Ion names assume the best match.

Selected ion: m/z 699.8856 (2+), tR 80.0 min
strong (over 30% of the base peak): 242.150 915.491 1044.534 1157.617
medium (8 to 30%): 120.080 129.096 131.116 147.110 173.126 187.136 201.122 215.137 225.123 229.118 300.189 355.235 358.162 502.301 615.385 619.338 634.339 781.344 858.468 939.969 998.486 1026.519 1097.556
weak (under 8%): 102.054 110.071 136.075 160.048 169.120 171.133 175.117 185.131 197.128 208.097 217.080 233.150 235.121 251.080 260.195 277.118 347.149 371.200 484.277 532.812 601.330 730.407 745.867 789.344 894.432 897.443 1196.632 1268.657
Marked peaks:
- 102.054: imm(E)
- 201.122: DI-CO internal
- 225.123: b2-NH3
- 229.118: DI internal
- 242.150: b2
- 260.195: y2
- 355.235: b3
- 484.277: b4
- 502.301: y4
- 615.385: y5
- 634.339: y12-H2O++
- 730.407: y6
- 858.468: y8
- 915.491: y9
- 1026.519: y10-H2O
- 1044.534: y10
- 1157.617: y11
- 1268.657: y12-NH3
Putative peptide: IQIEGGADINQLK
Est. probability: 0.99
PTMs: none | Molecular formula: C60H103N17O21 | Error: +3.7 ppm | Bonds covered: 8 of 12 | Protein: LIM zinc-binding domain-containing protein (HPBE_LOCUS10157, A0A3P8C6V2) | Neutral mass: 1397.757 Da | Order not shown by the fragments: I1-Q2, G6-A7, N10-Q11, L12-K13

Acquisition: The sample comes from Heligmosomoides polygyrus bakeri. enzyme=trypsin. Acquisition was done on LTQ Orbitrap Elite.